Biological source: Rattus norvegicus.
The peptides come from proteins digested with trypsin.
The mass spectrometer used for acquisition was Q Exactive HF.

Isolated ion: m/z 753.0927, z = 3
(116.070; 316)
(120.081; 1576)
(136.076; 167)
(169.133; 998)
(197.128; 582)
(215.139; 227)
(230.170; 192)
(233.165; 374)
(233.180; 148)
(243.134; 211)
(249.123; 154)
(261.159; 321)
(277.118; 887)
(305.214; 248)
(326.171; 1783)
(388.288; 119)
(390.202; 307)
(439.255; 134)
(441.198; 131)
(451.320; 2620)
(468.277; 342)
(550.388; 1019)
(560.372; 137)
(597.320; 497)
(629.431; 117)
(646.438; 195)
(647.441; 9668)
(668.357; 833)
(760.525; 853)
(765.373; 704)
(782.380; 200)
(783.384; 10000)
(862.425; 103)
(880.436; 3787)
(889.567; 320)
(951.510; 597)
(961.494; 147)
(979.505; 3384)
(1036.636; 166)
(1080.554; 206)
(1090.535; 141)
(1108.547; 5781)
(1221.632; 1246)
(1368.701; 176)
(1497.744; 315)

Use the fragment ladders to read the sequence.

Neutral precursor mass: 2256.256 Da, from m/z 753.0927 at charge 3+.

With water plus a proton (19.018) as the starting point, the y ladder from the C-terminus reads:
y1 451.320: +432.302 = K(+304.21)
y2 550.388: +99.068 = V
y3 647.441: +97.053 = P
y4 760.525: +113.084 = L/I
y5 889.567: +129.042 = E
y6 1036.636: +147.069 = F
From: last y ion; to: whole peptide (MH+); difference: 1220.63 = an unread stretch

b series, N-terminal residue first, counted from a proton (1.007):
b1 468.277: +467.270 = Y with the terminal +304.21
b2 597.320: +129.043 = E
b3 668.357: +71.037 = A
b4 783.384: +115.027 = D
b5 880.436: +97.052 = P
b6 979.505: +99.069 = V
b7 1108.547: +129.042 = E
b8 1221.632: +113.085 = L/I
b9 1368.701: +147.069 = F
b10 1497.744: +129.043 = E

The peptide [TMTpro]-YEADPVELFEIPVK[TMTpro] is the match, with a theoretical mass of 2256.254 Da. The steps do not tell L from I, so the letters chosen there are not shown by the ladders.

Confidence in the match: very strong, 99%
Ion assignments: 451.320 is y1; 550.388 is y2; 647.441 is y3; 760.525 is y4; 889.567 is y5; 1036.636 is y6; 468.277 is b1; 597.320 is b2; 668.357 is b3; 783.384 is b4; 880.436 is b5; 979.505 is b6; 1108.547 is b7; 1221.632 is b8; 1368.701 is b9; 1497.744 is b10; 629.431 is y3-H2O; 765.373 is b4-H2O; 862.425 is b5-H2O; 961.494 is b6-H2O; 1090.535 is b7-H2O; 951.510 is a6; 1080.554 is a7; 169.133 is internal PV-CO; 197.128 is internal PV; 215.139 is internal EL-CO; 233.165 is internal LF-CO; 243.134 is internal EL; 249.123 is internal FE-CO; 261.159 is internal LF; 277.118 is internal FE; 326.171 is internal PVE; 390.202 is internal ELF; 439.255 is internal PVEL; 441.198 is internal DPVE; 120.081 is imm(F); 136.076 is imm(Y); 305.214 is whole tag